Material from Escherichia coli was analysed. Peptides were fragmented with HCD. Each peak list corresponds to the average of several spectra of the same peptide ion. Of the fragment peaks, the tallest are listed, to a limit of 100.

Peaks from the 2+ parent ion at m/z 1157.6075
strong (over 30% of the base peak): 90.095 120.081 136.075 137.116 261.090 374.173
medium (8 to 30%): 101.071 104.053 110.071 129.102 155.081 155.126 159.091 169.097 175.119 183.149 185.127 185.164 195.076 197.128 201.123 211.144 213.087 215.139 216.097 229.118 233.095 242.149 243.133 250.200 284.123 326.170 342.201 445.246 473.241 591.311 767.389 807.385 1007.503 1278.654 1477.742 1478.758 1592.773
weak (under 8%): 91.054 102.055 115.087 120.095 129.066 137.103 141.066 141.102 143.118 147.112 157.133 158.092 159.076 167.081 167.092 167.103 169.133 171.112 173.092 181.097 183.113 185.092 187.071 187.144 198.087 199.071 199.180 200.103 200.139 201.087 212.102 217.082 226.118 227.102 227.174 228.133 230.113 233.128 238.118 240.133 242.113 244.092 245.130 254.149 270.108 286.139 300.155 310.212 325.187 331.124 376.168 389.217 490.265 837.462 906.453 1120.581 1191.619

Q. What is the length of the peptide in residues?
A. Length: 21 residues.

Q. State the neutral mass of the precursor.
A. Taking the proton mass 1.00728 off the m/z and then multiplying by 2 gives 2313.200 Da.

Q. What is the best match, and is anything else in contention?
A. MELVLK(+8.01)DAQSALTVSETTFGR(+10.01) (prob. 0.99)

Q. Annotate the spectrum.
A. 101.07 -> Imm-Q | 102.06 -> Imm-E | 104.05 -> Imm-M | 120.08 -> Imm-F | 185.13 -> y1 | 233.10 -> a2 | 242.15 -> y2 | 261.09 -> b2 | 342.20 -> int(ELV) | 374.17 -> b3 | 389.22 -> y3 | 445.25 -> a4 | 473.24 -> b4 | 490.27 -> y4 | 591.31 -> y5 | 807.39 -> y7 | 837.46 -> b7 | 906.45 -> y8 | 1007.50 -> y9 | 1120.58 -> y10 | 1191.62 -> y11 | 1278.65 -> y12 | 1477.74 -> y14 | 1478.76 -> y14 isotope | 1592.77 -> y15

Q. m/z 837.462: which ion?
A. The peak at m/z 837.462 is b7: the first 7 residues (MELVLKD), charge 1+.

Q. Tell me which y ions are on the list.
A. y1, y2, y3, y4, y5, y7, y8, y9, y10, y11, y12, y14 and y15.

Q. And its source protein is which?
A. Large ribosomal subunit protein uL4 (rplD, P60723), residues 1 to 21.

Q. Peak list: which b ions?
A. b2, b3, b4 and b7.